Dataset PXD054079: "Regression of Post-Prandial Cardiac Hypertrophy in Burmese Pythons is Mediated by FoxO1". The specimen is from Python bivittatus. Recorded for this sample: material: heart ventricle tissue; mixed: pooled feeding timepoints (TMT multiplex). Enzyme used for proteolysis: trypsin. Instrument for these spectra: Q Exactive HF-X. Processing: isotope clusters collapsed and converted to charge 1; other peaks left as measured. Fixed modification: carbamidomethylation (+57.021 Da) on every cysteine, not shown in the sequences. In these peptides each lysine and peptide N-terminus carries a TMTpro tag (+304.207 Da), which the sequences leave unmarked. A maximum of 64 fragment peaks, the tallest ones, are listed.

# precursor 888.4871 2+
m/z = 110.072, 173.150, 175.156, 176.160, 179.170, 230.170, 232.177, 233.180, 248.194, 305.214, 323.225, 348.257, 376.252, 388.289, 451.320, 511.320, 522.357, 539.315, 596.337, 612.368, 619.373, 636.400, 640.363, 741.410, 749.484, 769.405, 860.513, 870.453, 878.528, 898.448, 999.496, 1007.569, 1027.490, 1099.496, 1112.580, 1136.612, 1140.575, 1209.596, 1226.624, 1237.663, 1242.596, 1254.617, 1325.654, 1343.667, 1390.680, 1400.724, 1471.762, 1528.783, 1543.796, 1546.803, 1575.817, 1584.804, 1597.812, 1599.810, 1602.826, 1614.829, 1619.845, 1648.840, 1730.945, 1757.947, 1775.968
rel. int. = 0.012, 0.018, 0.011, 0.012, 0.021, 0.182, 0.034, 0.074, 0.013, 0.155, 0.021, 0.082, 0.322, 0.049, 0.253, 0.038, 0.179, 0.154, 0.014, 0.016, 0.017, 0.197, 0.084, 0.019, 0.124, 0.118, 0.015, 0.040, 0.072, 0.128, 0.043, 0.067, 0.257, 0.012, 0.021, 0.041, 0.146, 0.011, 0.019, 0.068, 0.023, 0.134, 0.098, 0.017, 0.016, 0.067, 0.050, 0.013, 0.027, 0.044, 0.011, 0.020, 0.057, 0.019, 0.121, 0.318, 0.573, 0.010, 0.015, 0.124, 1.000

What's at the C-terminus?
That is lysine (K).

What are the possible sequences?
1. AYTEEELNAK: 0.99

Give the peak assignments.
whole tag 305.214 | a1 348.257 | b1 376.252 | y1 451.320 | a2 511.320 | y2 522.357 | b2 539.315 | a3 612.368 | y3-NH3 619.373 | y3 636.400 | b3 640.363 | a4 741.410 | y4 749.484 | b4 769.405 | y5-H2O 860.513 | a5 870.453 | y5 878.528 | b5 898.448 | a6 999.496 | y6 1007.569 | b6 1027.490 | a7 1112.580 | y7 1136.612 | b7 1140.575 | a8 1226.624 | y8 1237.663 | b8 1254.617 | b9 1325.654 | y9 1400.724 | parent 1775.968

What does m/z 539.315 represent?
Ion b2 is the peak at m/z 539.315: the first 2 residues (AY), charge 1+.